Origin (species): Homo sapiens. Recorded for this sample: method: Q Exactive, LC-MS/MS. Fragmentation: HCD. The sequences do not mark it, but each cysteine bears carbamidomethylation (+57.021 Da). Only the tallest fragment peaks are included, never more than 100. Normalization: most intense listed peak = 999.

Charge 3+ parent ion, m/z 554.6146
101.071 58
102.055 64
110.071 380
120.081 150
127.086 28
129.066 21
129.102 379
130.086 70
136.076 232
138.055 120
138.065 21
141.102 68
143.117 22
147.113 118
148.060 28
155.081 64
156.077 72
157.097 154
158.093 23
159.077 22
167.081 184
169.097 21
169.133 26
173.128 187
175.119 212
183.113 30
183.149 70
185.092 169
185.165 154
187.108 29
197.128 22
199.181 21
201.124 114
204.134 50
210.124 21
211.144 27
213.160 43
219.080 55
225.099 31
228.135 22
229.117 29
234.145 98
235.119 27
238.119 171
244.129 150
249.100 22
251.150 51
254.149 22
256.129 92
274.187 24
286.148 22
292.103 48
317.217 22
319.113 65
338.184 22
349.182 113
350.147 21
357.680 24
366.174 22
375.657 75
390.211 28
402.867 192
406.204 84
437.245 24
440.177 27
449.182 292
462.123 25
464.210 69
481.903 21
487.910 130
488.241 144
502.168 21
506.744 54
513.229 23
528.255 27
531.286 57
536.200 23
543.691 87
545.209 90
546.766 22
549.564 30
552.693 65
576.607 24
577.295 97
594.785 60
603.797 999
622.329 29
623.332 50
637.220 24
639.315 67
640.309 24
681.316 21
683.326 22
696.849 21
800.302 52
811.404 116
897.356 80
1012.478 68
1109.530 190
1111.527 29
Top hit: LSPSAPPGGSPHLDSSR
How sure: 99%
PTMs: none; Chemical formula: C70H112N22O25; Calculated monoisotopic mass: 1660.8169 Da; Matched intensity: 42%; Precursor neutral mass: 1660.822 Da
Ion assignments: 603.797 = y12(2+); 110.071 = imm. H; 175.119 = y1; 1109.530 = y11; 173.128 = a2; 238.119 = int(PSA-18); 488.241 = y15(3+) isotope; 487.910 = y15(3+); 811.404 = y7; 201.124 = b2; 349.182 = y3; 577.295 = y5; 256.129 = int(PSA); 406.204 = y7(2+); 464.210 = y4; 1012.478 = y10; 639.315 = y13(2+); 594.785 = y12-18(2+); 506.744 = y10(2+); 183.113 = b2-18; 357.680 = y6(2+); 158.093 = y1-17